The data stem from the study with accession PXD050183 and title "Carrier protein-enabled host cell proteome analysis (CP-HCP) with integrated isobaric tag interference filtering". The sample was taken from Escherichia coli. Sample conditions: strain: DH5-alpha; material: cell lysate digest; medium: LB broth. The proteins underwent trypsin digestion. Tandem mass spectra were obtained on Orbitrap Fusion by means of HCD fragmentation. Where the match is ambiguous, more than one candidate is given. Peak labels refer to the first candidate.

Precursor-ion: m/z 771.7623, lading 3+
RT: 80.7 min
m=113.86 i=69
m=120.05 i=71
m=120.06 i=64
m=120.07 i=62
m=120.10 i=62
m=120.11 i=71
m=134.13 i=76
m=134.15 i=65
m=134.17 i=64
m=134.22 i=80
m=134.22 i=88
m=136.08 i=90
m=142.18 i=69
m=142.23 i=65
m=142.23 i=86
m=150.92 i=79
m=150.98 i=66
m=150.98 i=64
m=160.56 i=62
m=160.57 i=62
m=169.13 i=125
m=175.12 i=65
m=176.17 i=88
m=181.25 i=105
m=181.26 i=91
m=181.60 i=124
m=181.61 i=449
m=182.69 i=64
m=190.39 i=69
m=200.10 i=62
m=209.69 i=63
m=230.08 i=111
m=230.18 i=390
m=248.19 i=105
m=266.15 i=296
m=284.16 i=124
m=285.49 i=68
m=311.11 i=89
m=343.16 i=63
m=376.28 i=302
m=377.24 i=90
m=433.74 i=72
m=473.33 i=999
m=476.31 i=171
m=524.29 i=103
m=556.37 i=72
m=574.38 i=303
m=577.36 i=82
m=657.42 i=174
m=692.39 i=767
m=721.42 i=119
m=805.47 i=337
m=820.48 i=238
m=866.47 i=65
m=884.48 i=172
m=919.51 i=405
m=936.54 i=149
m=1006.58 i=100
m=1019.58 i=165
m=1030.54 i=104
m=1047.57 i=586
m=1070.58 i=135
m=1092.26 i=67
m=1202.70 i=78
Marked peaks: Y immonium (136.08); y(1) (376.28); b(1) (377.24); y(5)-H2O++ (433.74); y(2) (473.33); b(2) (476.31); y(3)-H2O (556.37); y(3) (574.38); b(3) (577.36); y(4)-CH4SO (657.42); b(4) (692.39); y(4) (721.42); b(5) (805.47); y(5)-CH4SO (820.48); y(5)-H2O (866.47); y(5) (884.48); b(6) (919.51); y(7)-CH4SO (1006.58); a(7) (1019.58); b(7)-NH3 (1030.54); b(7) (1047.57); y(7) (1070.58); y(9)-CH4SO (1202.70)
Matches:
  [+229.1629]-FVTDLNQPVSVYM[+15.9949]TPK[+229.1629] (confident)
Formula: C100[13C]8H171N21[15N]2O30S
Bond coverage: 13 of 15
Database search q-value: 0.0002
Observed mass: 2312.265 Da
Stretches of unproven order: P8-V9, S10-V11